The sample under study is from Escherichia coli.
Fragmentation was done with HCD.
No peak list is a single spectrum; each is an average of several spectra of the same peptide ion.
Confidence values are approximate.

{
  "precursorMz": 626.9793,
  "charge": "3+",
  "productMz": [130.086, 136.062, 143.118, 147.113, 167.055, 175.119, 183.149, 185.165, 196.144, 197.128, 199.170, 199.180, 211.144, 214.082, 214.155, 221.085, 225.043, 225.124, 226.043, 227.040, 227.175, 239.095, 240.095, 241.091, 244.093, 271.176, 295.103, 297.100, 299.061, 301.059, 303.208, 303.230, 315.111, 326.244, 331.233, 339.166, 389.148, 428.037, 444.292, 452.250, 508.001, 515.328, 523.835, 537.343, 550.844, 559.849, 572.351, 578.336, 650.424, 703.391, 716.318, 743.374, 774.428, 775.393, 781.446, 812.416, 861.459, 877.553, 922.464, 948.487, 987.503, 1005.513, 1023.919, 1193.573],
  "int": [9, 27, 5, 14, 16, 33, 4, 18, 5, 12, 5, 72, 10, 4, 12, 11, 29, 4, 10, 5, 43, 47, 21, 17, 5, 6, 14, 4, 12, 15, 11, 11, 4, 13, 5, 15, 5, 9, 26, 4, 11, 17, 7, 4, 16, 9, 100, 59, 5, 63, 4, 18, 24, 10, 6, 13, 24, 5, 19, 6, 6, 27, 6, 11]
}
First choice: IIVACDAGMGSSAMGAGVLR
Assignment confidence: confident
Mods: none | Formula: C77H135N23O25S3 | Theoretical neutral mass: 1877.9162 Da | Share of listed intensity explained: 47% | Organism: Escherichia coli | Order not shown by the fragments: A4-A7, G17-L19
Assignments: 175.119 = y(1); 199.180 = a(2); 227.175 = b(2); 244.093 = internal DAG; 271.176 = y(2)-NH3; 326.244 = b(3); 389.148 = internal VACD; 444.292 = y(4); 515.328 = y(5); 572.351 = y(6); 703.391 = y(7); 743.374 = b(8); 774.428 = y(8); 861.459 = y(9); 948.487 = y(10); 987.503 = y(11)-H2O; 1005.513 = y(11); 1193.573 = y(13)